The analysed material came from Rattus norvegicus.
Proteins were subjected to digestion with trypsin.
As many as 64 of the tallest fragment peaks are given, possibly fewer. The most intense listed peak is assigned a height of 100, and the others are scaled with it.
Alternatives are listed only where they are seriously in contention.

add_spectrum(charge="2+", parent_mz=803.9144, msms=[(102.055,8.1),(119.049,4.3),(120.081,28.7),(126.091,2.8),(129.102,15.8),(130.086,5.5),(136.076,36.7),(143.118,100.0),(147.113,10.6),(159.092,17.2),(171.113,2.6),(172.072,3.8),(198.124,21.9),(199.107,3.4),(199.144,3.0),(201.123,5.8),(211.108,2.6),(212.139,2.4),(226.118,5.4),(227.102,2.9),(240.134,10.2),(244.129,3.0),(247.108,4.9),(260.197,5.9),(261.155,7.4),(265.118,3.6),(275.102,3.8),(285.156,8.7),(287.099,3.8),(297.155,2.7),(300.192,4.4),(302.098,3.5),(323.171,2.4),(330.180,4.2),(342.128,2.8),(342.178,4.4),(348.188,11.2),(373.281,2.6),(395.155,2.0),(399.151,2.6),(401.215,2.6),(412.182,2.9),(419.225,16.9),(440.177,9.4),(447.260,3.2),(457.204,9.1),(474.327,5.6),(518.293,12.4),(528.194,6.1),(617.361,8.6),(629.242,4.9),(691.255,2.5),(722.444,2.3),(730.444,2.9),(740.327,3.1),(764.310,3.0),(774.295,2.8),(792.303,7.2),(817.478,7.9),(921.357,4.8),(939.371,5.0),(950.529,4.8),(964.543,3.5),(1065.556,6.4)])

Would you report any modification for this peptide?
Modified: yes (carbamidomethylation on the N-terminus).

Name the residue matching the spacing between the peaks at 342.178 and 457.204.
Taking the difference yields 115.026, in agreement with aspartate (D), residue mass 115.027.

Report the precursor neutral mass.
Using (m/z − 1.00728) × 2, the mass is 1605.814 Da.

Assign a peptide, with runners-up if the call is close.
[+57.0215]-LNGDWFSIVVASNK, probability 90%

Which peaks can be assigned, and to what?
- a1, 143.118
- Imm-F, 120.081
- Imm-W, 159.092
- y4, 419.225
- y1-H2O, 129.102
- y5, 518.293
- y3, 348.188
- y1, 147.113
- b4-NH3, 440.177
- b4, 457.204
- b2, 285.156
- y6, 617.361
- y8, 817.478
- y2, 261.155
- int SI, 201.123
- y1-NH3, 130.086
- b3, 342.178
- int SIV, 300.192
- y3-H2O, 330.180
- int NG, 172.072
- int NGD, 287.099
- y9, 964.543
- int FSIV, 447.260
- int VV, 199.144
- y2-NH3, 244.129
- y7, 730.444
- y4-H2O, 401.215
- b1, 171.113

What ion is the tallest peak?
The identity of the m/z 143.118 peak is a1: the first residue (L), charge 1+, minus CO.

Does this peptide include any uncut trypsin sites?
No, none.

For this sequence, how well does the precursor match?
theoretical_mz=803.9148; error=-0.5 ppm.